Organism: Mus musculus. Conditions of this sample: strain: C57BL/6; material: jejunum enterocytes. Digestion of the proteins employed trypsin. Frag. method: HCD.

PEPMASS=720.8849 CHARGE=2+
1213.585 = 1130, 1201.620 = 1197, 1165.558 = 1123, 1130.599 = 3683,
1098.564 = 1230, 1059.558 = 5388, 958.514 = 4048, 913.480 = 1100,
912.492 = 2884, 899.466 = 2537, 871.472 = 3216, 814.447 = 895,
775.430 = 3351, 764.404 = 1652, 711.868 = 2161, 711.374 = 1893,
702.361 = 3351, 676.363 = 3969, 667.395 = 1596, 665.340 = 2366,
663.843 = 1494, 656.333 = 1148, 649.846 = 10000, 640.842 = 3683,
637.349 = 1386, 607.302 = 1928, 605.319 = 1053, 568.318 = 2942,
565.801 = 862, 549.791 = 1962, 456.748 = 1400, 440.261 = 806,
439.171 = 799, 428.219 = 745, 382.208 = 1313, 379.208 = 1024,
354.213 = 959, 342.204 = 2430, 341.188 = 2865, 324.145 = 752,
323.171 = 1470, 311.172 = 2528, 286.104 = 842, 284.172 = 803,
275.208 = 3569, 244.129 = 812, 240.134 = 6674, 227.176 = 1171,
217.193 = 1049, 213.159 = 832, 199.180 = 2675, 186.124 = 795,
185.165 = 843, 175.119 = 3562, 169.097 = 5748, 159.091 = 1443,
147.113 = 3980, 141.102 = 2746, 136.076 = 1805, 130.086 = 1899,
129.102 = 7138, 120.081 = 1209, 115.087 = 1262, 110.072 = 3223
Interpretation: AAPAATSGFVGAVGHK, 0.99
Modifications: none | Mass error: +2.2 ppm | Share of listed intensity explained: 60% | Cleavages seen: 13 of 15 | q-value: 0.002 | Protein: Peroxisomal multifunctional enzyme type 2 (Hsd17b4, P51660) | Location: 315-330 | Protein's organism: Mus musculus | Observed mass: 1439.755 Da
Annotation:
649.846,y14++
129.102,y1-H2O
240.134,b3
169.097,internal AP
1059.558,y11
958.514,y10
147.113,y1
676.363,y15-H2O++
640.842,y14-H2O++
1130.599,y12
110.072,immonium H
871.472,y9
568.318,y6
341.188,y3
141.102,internal AP-CO
311.172,b4
711.868,parent-H2O++
130.086,y1-NH3
667.395,y7
382.208,b5
115.087,a2
120.081,immonium F
1201.620,y13
354.213,a5
814.447,y8
565.801,y12++
244.129,internal AAT
440.261,y4
284.172,y2